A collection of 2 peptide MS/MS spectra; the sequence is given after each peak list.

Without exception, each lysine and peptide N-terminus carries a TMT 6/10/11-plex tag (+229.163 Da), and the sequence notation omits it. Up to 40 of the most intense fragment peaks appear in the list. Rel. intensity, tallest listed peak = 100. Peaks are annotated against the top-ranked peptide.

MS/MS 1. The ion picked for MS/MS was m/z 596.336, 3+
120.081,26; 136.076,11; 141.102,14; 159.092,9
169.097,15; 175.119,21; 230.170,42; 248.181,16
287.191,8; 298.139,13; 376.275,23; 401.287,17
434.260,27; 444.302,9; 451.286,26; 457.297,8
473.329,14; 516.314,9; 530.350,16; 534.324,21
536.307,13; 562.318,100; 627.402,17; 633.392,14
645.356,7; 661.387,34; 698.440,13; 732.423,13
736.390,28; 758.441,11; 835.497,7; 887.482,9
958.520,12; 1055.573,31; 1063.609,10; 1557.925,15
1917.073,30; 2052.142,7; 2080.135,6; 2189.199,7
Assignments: 120.081 [imm(F)], 141.102 [AP-CO internal], 169.097 [AP internal], 175.119 [y1], 230.170 [tag ion], 287.191 [b1], 298.139 [PAE internal], 401.287 [y3], 434.260 [b2], 516.314 [y4], 534.324 [a3], 562.318 [b3], 633.392 [a4], 645.356 [y5], 661.387 [b4], 732.423 [b5], 758.441 [y6], 887.482 [y7], 958.520 [y8], 1055.573 [y9]
Interpretation: GFQVAPAELEDLIR
How sure: secure
Other candidates: none found
Theoretical neutral mass: 1785.9828 Da

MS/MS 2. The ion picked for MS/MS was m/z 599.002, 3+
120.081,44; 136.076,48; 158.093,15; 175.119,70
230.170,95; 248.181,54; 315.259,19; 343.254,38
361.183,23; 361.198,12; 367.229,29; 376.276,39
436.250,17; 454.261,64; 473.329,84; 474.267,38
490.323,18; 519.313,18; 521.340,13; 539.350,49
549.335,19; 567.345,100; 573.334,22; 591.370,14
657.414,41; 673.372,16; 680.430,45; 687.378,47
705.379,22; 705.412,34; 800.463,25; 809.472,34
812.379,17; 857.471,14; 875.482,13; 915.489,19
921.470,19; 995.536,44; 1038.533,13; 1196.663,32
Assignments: 158.093 [y1-NH3], 175.119 [y1], 230.170 [tag ion], 361.183 [y3], 367.229 [b1], 436.250 [b2-H2O], 454.261 [b2], 474.267 [y4], 539.350 [a3], 549.335 [b3-H2O], 567.345 [b3], 573.334 [y5], 680.430 [b4], 687.378 [y6], 800.463 [y7], 809.472 [b5], 915.489 [y8], 995.536 [b7]
Interpretation: HSLLEADINVLGER
How sure: secure
Other candidates: none found
Theoretical neutral mass: 1793.9839 Da

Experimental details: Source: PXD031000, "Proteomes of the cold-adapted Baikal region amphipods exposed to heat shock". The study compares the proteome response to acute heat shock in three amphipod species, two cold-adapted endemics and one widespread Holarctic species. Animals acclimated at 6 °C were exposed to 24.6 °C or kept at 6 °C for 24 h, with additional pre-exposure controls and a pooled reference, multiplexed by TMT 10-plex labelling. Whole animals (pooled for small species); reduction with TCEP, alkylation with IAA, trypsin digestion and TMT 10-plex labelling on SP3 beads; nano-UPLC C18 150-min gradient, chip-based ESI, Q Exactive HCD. Sample details: organism: Eulimnogammarus verrucosus; material: whole body; mixed conditions: heat shock (24.6 °C, 24 h), control 6 °C before and after exposition, pooled reference. Digested with trypsin. Spectra from Q Exactive. The peak lists were processed by MaxQuant, which moves fragments of known charge to their 1+ m/z.